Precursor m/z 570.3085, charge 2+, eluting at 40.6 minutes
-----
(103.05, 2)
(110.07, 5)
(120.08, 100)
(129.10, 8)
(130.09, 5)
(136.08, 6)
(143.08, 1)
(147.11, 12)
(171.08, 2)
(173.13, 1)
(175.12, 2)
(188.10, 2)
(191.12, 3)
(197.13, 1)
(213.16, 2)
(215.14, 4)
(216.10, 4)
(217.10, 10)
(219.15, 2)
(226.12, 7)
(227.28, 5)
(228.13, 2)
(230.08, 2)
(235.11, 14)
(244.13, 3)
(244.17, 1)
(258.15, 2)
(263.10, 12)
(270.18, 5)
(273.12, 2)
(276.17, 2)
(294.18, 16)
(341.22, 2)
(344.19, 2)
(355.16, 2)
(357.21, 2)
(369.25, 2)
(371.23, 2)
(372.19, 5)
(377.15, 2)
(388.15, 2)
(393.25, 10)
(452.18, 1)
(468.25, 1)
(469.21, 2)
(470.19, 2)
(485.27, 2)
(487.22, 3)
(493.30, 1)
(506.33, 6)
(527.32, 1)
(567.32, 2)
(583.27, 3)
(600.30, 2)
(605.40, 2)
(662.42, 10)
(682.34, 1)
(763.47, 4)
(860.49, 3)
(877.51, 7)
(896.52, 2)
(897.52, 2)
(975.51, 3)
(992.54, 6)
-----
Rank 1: FDNTGVIVFK
Match confidence: firm, 99%
Modified residues: none | Chemical formula: C54H82N12O15 | Calculated monoisotopic mass: 1138.6023 Da | Share of listed intensity explained: 72% | Backbone bonds with an ion: 9 of 9 | Neutral mass: 1138.602 Da | Residues whose order the peaks leave open: none
What each peak is:
-----
(103.05, 2) unknown
(110.07, 5) unknown
(120.08, 100) Imm-F
(129.10, 8) y1-H2O
(130.09, 5) y1-NH3
(136.08, 6) unknown
(143.08, 1) unknown
(147.11, 12) y1
(171.08, 2) unknown
(173.13, 1) unknown
(175.12, 2) unknown
(188.10, 2) internal NT-CO
(191.12, 3) unknown
(197.13, 1) unknown
(213.16, 2) internal VI
(215.14, 4) unknown
(216.10, 4) internal NT
(217.10, 10) unknown
(219.15, 2) unknown
(226.12, 7) unknown
(227.28, 5) unknown
(228.13, 2) unknown
(230.08, 2) internal DN
(235.11, 14) a2
(244.13, 3) unknown
(244.17, 1) unknown
(258.15, 2) internal TGV
(263.10, 12) b2
(270.18, 5) internal GVI
(273.12, 2) internal NTG
(276.17, 2) y2-H2O
(294.18, 16) y2
(341.22, 2) unknown
(344.19, 2) unknown
(355.16, 2) unknown
(357.21, 2) unknown
(369.25, 2) internal GVIV
(371.23, 2) internal TGVI
(372.19, 5) internal NTGV
(377.15, 2) b3
(388.15, 2) internal DNTG
(393.25, 10) y3
(452.18, 1) unknown
(468.25, 1) unknown
(469.21, 2) unknown
(470.19, 2) unknown
(485.27, 2) unknown
(487.22, 3) unknown
(493.30, 1) unknown
(506.33, 6) y4
(527.32, 1) unknown
(567.32, 2) unknown
(583.27, 3) unknown
(600.30, 2) unknown
(605.40, 2) y5
(662.42, 10) y6
(682.34, 1) unknown
(763.47, 4) y7
(860.49, 3) y8-NH3
(877.51, 7) y8
(896.52, 2) unknown
(897.52, 2) unknown
(975.51, 3) unknown
(992.54, 6) y9
-----

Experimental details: Protein cleavage by trypsin. Which fragmentation method? HCD.